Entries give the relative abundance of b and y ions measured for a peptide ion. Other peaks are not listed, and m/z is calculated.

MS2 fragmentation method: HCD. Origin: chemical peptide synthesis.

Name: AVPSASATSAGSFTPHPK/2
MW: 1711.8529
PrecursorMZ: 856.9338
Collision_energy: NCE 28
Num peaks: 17
171.113 20 b2
244.166 60 y2
426.235 20 b5
478.277 60 y4
513.267 20 b6
579.325 30 y5
679.839 20 y14^2+
771.881 999 y16^2+
772.384 679 b9
813.425 20 y7
870.447 100 y8
941.484 50 y9
1028.516 80 y10
1129.564 90 y11
1200.601 50 y12
1287.633 60 y13
1542.755 20 y16

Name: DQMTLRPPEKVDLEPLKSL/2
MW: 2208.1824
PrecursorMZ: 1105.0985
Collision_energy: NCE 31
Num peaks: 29
244.093 180 b2
347.229 440 y3
375.133 50 b3
460.313 30 y4
476.181 50 b4
557.366 999 y5
648.342 30 b11^2+
686.408 80 y6
705.856 40 b12^2+
745.366 619 b6
799.492 170 y7
826.919 90 b14^2+
867.512 20 y15^2+
875.446 190 b15^2+
914.519 60 y8
931.988 310 b16^2+
983.556 40 y17^2+
996.035 789 b17^2+
1013.588 20 y9
1039.551 420 b18^2+
1047.585 320 y18^2+
1068.514 100 b9
1141.683 30 y10
1196.609 60 b10
1295.678 90 b11
1410.705 180 b12
1464.831 50 y13
1523.789 30 b13
1652.831 60 b14

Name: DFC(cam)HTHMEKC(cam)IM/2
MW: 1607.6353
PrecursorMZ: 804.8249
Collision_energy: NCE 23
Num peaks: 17
263.142 30 y2
423.173 70 y3
551.268 60 y4
560.192 30 b4
593.742 80 b9^2+
661.240 50 b5
673.757 529 b10^2+
680.311 40 y5
730.299 999 b11^2+
747.311 120 y11^2+
798.299 60 b6
811.351 30 y6
929.339 60 b7
948.410 60 y7
1049.458 30 y8
1058.382 90 b8
1186.477 100 b9

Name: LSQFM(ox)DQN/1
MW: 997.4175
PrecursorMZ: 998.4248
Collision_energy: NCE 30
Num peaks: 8
261.119 632 y2
329.182 999 b3
376.146 643 y3
476.250 953 b4
523.182 850 y4
623.286 448 b5
670.250 815 y5
738.313 597 b6

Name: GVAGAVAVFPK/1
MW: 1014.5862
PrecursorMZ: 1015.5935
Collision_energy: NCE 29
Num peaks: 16
147.113 40 y1
228.134 20 b3
244.166 280 y2
356.193 240 b5
391.234 699 y3
455.261 330 b6
490.302 300 y4
526.298 999 b7
561.340 380 y5
625.367 849 b8
660.408 130 y6
731.445 20 y7
772.435 649 b9
788.466 70 y8
859.504 90 y9
869.488 40 b10